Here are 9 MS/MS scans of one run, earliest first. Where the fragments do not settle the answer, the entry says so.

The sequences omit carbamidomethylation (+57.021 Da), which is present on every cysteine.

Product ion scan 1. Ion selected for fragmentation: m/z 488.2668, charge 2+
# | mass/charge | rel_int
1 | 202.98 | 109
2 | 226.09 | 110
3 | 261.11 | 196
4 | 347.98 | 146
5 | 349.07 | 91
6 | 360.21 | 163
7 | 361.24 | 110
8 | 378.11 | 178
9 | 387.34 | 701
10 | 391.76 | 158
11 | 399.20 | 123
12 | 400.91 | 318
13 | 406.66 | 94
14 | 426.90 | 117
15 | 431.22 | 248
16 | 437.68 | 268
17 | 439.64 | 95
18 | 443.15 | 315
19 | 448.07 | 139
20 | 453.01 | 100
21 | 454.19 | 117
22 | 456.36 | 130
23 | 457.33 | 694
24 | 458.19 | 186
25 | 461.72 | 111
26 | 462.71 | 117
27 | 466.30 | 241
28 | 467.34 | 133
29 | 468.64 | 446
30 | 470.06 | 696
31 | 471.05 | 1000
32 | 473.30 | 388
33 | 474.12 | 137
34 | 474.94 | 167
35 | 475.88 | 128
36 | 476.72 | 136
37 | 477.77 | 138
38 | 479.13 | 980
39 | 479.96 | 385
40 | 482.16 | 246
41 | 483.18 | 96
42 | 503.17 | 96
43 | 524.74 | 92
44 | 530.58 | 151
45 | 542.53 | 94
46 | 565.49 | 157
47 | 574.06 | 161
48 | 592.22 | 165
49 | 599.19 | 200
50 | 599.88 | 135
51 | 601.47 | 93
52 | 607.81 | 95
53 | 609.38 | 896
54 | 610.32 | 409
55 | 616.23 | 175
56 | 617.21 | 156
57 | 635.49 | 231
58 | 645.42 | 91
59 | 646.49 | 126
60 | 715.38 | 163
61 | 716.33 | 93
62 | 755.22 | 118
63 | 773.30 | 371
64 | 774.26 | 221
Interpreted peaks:
- y2, 261.11
- y3, 360.21
- y4, 473.30
- y5, 610.32
- y6, 773.30
- y6++, 387.34
- b2, 202.98
- b4, 503.17
- b5, 616.23
- b6, 715.38
- precursor-H2O++, 479.13
- y4 isotope, 474.12
- b6 isotope, 716.33
- y6 isotope, 774.26
Interpretation: TTYHLVNK (confidence 0.90)
Bonds covered: 5 of 7; Order not fixed by the main ion series: N7-K8

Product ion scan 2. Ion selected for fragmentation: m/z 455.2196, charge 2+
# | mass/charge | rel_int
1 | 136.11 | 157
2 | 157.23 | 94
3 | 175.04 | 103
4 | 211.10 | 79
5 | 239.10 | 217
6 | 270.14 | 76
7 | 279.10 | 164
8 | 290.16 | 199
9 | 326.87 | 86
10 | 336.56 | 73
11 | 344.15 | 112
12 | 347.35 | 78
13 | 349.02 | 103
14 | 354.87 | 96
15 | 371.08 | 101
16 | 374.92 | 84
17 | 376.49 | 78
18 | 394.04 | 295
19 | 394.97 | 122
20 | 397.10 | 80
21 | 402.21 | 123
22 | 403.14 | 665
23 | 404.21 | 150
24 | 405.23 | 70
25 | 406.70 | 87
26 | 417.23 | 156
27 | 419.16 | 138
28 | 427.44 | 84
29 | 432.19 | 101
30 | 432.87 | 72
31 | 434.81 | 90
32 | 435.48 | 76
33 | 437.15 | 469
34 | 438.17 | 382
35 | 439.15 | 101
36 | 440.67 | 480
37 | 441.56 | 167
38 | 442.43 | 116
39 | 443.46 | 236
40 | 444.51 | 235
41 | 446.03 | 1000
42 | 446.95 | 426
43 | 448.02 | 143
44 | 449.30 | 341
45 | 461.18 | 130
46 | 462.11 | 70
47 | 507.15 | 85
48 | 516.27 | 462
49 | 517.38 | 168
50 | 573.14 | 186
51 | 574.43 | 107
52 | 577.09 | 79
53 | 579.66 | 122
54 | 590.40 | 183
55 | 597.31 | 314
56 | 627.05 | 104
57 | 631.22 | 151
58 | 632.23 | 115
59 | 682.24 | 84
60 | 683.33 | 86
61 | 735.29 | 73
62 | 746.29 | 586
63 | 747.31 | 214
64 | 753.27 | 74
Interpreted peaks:
- y1, 175.04
- y3, 403.14
- y4, 516.27
- y5, 631.22
- y6, 746.29
- b2, 279.10
- b3, 394.04
- b4, 507.15
- b6, 735.29
- precursor-H2O++, 446.03
- y3 isotope, 404.21
- y4 isotope, 517.38
- y6 isotope, 747.31
Interpretation: YDDIVER (confidence 0.65)

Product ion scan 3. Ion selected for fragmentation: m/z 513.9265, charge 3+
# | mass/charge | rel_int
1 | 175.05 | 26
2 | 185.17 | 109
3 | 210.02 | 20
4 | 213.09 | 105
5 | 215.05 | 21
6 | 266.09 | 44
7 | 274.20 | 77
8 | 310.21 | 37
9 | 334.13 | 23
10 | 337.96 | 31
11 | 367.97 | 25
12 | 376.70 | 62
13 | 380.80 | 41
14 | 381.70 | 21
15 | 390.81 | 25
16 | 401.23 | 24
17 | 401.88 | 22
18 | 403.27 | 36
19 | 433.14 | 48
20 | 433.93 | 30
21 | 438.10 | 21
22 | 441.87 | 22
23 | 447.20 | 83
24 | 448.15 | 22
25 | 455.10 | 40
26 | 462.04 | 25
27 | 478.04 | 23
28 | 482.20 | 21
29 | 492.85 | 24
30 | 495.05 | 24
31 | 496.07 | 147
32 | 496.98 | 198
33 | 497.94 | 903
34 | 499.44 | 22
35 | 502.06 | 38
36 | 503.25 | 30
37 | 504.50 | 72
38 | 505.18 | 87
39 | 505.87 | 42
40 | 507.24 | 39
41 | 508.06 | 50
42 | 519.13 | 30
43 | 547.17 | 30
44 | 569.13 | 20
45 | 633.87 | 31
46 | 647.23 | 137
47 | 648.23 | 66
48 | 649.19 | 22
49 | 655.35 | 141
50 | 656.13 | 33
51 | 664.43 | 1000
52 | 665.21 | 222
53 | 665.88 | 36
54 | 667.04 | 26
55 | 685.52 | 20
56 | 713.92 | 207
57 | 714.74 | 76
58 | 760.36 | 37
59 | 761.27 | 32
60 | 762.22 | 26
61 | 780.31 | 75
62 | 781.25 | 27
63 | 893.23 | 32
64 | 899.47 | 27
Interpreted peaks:
- y2, 310.21
- y6, 780.31
- y6++, 390.81
- y12++, 713.92
- b2, 185.17
- b4, 403.27
- b7, 760.36
- y6 isotope, 781.25
Interpretation: LAM[+15.9949]ADIELDELYK (confidence 0.60)

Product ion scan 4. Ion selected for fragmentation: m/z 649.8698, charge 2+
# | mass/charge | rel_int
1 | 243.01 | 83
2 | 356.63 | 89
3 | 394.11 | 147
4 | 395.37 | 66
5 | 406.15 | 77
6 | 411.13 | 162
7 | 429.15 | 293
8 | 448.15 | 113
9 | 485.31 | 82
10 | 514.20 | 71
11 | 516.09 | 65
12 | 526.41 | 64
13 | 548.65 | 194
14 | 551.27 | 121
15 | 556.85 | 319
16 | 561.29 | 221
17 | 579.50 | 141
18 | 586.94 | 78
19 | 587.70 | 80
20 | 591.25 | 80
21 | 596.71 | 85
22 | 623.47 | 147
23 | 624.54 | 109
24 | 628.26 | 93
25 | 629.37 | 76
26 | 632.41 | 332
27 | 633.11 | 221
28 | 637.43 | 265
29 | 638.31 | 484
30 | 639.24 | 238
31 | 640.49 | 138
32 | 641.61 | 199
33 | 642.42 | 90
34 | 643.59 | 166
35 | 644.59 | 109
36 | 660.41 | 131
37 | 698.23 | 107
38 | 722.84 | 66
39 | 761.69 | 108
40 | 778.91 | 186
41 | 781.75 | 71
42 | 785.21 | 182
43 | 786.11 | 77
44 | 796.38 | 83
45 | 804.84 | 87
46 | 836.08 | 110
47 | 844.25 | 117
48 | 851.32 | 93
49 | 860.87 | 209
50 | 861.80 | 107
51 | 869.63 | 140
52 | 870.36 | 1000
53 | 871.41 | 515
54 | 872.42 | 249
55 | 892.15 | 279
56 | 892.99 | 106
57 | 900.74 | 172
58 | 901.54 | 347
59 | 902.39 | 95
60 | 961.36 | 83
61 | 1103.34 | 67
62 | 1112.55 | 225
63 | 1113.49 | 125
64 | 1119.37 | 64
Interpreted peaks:
- y4, 448.15
- y5, 561.29
- y6, 660.41
- y8, 870.36
- y11, 1112.55
- y11++, 556.85
- b5, 429.15
- b9, 851.32
- b5-H2O, 411.13
- y8 isotope, 871.41
- y11 isotope, 1113.49
Interpretation: SVGGQPIVIDSVK (confidence 0.85)
Bonds covered: 5 of 12; Order not fixed by the main ion series: S1-V2, G3-Q5, P6-I7, D10-K13

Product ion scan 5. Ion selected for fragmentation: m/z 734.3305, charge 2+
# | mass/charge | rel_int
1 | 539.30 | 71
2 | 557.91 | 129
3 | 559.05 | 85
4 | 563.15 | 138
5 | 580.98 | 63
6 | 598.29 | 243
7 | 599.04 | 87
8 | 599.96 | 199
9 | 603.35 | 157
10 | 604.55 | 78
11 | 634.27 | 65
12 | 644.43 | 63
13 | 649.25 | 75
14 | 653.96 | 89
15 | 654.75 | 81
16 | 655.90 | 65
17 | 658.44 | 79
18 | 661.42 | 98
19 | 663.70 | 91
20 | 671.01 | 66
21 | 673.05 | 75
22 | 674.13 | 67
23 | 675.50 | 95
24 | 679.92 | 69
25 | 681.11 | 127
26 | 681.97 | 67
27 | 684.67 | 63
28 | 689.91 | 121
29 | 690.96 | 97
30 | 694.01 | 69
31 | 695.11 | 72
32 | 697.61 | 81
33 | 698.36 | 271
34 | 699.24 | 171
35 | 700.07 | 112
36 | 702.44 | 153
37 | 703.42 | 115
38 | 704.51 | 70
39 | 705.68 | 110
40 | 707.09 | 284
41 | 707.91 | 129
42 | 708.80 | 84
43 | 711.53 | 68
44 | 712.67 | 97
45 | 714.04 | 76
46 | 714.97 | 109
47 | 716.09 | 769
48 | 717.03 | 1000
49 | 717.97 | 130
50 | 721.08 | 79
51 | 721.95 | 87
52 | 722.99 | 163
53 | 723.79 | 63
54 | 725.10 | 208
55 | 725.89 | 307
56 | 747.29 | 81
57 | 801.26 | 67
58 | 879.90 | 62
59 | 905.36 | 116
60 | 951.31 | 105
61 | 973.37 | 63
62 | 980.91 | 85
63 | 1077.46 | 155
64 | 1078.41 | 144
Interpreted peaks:
- y4, 563.15
- y5, 634.27
- y6, 747.29
- b7, 721.08
- b9, 905.36
- precursor-H2O++, 725.10
Interpretation: SPSGNDYLAEVCR (confidence 0.70)

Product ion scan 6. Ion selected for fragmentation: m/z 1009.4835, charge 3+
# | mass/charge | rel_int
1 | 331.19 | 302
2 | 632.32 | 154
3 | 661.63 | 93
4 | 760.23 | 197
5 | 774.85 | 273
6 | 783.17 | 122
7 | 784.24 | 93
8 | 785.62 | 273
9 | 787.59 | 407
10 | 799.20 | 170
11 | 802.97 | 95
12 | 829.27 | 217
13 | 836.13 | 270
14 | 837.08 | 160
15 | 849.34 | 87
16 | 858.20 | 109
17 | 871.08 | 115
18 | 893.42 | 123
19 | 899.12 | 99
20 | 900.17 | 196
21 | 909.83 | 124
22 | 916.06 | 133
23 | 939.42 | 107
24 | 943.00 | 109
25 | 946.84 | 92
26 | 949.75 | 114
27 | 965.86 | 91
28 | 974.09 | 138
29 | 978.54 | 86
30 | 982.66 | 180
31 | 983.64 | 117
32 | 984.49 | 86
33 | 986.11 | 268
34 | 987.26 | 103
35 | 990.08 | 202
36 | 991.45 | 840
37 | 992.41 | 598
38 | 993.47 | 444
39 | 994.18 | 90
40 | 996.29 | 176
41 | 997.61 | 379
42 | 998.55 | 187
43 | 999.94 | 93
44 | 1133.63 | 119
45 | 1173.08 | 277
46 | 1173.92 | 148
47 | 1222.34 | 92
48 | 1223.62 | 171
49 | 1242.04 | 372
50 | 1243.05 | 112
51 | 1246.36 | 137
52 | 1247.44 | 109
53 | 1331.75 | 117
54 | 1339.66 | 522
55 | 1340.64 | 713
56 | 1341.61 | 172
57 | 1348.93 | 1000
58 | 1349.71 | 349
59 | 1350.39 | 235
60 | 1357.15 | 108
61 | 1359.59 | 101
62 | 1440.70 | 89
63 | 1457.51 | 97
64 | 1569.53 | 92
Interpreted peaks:
- y4, 331.19
- b9, 783.17
- b30++, 1348.93
- b30-H2O++, 1339.66
Interpretation: AAPSGRGGEAGGSIGCAGGQRGEDAVDVGVVGGV (confidence 0.45)

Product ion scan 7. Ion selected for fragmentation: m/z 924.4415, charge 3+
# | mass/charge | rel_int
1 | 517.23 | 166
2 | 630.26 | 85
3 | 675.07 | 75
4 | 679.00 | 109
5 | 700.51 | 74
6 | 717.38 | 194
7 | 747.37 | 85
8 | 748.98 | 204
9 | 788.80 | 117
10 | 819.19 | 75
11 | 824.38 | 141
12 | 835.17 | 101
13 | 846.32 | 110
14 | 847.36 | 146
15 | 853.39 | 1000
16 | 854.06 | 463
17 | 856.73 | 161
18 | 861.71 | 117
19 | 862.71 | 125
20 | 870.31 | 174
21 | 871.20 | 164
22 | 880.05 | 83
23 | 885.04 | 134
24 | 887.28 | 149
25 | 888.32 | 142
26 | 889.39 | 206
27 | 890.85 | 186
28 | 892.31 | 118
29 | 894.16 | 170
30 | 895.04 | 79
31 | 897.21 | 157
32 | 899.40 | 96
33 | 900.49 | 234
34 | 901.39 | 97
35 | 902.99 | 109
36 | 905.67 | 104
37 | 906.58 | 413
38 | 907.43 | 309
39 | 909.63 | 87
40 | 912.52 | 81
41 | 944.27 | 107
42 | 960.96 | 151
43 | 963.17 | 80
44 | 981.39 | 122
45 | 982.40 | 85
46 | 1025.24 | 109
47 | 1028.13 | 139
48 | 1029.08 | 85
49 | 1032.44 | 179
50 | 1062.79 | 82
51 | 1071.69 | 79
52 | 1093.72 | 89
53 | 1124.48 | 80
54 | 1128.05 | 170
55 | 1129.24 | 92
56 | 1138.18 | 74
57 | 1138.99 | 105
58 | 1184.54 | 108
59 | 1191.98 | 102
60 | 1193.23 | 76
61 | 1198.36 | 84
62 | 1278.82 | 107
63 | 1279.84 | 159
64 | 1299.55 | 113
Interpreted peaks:
- y4, 517.23
- y5, 630.26
- y6, 717.38
- y7, 846.32
- y8, 1032.44
- y13++, 824.38
- b9, 897.21
- b10, 1025.24
- b11, 1124.48
- b14++, 748.98
- b16++, 870.31
- b18++, 1028.13
- b19++, 1071.69
- b20++, 1128.05
- b21++, 1191.98
- y6-NH3, 700.51
Interpretation: GEPAKGEVEQVENENEWESLQTLR (confidence 0.90)
Bonds covered: 10 of 23; Order not fixed by the main ion series: G1-E9, E12-E14, N15-E16, T22-R24

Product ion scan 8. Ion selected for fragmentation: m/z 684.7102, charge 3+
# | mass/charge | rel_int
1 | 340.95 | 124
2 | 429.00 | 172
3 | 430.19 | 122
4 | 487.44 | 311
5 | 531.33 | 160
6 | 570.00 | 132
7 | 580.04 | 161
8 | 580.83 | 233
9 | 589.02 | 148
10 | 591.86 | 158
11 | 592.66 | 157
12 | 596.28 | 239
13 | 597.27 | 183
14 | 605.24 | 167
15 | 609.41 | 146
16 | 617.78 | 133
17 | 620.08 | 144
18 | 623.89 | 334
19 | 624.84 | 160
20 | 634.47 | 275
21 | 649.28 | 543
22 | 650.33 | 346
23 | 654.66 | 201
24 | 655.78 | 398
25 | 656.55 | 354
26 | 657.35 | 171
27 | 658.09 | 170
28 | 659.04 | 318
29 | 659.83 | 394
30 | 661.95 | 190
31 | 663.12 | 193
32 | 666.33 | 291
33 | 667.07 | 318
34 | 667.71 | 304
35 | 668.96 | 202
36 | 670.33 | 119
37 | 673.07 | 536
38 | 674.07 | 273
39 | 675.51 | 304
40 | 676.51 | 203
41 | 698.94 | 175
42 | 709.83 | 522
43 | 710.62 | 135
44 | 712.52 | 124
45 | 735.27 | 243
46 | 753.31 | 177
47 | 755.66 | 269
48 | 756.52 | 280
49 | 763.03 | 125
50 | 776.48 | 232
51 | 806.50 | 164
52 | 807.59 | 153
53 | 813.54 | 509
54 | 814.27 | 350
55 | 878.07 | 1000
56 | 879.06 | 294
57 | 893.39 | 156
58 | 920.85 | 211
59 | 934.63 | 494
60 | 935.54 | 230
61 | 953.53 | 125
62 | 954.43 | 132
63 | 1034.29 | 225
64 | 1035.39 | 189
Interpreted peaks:
- y5, 634.47
- y6, 735.27
- y7, 806.50
- y8, 893.39
- y16++, 920.85
- b9++, 487.44
- b11++, 623.89
- b12++, 659.83
- b13++, 709.83
- b17++, 953.53
Interpretation: VLRPGGFFVWSATPVYQK (confidence 0.50)

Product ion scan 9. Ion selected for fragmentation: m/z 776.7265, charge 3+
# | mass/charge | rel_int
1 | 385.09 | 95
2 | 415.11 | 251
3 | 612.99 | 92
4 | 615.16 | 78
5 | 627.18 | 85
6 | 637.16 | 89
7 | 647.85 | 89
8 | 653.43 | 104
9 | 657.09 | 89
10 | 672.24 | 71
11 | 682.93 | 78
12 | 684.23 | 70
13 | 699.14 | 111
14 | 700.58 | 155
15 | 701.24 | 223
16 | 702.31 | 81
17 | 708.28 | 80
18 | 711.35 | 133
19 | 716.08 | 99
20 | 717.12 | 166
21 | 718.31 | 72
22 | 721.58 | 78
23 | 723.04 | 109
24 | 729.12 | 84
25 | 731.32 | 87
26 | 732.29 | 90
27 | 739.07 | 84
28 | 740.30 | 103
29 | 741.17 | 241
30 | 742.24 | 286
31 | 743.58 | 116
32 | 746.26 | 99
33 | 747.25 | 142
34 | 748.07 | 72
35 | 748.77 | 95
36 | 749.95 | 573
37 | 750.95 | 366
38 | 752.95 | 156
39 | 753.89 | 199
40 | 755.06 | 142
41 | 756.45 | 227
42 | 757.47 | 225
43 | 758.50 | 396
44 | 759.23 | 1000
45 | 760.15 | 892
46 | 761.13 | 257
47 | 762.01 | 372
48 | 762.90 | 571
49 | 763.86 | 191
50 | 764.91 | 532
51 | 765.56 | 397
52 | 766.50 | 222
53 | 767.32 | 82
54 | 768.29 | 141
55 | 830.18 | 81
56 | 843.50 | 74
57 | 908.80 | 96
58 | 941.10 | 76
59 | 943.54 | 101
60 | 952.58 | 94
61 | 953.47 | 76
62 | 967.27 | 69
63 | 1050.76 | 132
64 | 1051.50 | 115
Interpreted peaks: none
Interpretation: no reliable match

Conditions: Protease for the digest: trypsin. Ion dissociation was performed by CID. Fragment tolerance: 0.5 m/z.